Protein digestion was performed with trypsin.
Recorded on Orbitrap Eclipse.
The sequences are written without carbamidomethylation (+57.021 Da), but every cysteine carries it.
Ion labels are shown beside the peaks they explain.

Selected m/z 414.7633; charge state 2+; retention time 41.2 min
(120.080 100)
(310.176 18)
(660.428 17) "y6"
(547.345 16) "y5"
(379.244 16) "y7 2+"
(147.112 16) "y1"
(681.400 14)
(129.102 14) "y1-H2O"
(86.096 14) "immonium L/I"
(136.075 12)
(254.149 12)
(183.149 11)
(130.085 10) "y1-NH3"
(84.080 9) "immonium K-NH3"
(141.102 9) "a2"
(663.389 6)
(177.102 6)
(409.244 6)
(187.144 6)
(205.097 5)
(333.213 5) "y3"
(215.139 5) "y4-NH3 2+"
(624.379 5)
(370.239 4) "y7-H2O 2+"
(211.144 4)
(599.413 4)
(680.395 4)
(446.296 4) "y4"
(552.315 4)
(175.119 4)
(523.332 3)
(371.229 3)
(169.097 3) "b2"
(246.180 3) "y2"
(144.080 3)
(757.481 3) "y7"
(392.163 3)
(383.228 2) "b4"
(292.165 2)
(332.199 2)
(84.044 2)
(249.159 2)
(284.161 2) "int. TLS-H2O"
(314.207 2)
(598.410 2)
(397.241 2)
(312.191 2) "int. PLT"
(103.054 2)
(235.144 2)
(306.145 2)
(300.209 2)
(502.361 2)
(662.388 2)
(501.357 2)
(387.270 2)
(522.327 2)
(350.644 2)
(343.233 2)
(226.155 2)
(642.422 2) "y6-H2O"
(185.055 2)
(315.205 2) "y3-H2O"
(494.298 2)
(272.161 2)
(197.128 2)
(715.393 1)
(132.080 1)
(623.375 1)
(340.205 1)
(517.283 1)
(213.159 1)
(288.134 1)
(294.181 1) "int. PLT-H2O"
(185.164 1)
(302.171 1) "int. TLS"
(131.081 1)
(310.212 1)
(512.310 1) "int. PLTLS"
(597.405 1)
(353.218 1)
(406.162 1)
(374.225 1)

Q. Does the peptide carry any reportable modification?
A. None.

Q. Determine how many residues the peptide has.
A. 8 amino acid residues.

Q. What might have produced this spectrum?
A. APLTLSVK (prob. 99%)
Likely also present: FGTLVYK, 2+, precursor 414.24. Ions: b2 (205.097), b3 (306.145), y2 (310.176), y3 (409.244), y4 (522.327), y5 (623.375), y6 (680.395)